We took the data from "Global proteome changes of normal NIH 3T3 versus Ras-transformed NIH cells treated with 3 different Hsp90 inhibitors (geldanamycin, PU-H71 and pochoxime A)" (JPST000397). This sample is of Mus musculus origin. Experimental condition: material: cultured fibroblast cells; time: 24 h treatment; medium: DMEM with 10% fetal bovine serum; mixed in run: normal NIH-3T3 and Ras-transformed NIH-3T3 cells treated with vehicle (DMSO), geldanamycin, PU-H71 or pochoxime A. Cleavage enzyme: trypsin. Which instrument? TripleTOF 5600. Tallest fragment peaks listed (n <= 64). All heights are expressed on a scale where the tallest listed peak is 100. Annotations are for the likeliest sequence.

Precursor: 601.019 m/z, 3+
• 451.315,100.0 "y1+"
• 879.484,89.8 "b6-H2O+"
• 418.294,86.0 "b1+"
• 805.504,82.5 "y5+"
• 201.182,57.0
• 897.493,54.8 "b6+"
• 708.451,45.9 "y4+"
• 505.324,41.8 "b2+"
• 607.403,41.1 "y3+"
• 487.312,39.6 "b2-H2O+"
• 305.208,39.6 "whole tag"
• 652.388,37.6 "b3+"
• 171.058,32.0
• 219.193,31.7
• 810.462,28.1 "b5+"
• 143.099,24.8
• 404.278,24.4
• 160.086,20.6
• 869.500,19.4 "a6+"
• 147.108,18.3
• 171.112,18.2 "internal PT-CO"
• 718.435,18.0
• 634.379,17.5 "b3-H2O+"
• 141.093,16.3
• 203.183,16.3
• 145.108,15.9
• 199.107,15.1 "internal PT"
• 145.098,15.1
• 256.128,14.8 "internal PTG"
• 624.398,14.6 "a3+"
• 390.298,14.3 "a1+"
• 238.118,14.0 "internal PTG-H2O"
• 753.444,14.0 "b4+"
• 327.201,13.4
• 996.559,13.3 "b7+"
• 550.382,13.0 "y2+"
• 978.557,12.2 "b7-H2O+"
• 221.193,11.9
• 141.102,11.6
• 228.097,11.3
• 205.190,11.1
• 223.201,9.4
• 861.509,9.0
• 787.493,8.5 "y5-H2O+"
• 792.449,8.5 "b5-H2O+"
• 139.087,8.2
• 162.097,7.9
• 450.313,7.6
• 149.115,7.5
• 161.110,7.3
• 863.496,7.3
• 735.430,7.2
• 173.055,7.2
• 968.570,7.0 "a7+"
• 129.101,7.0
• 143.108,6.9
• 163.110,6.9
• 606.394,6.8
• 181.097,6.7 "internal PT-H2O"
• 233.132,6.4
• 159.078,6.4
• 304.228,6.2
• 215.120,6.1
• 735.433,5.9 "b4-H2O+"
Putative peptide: [iTRAQ8plex]-ISFTGSVPTGVK[iTRAQ8plex] [fairly confident, 90%]
Modified residues: an iTRAQ 8-plex tag on the N-terminus and an iTRAQ 8-plex tag on K12; Monoisotopic mass: 1800.0607 Da; From protein: 4-trimethylaminobutyraldehyde dehydrogenase (Aldh9a1, Q9JLJ2); Location: 228-239; Residues the ladder does not order: none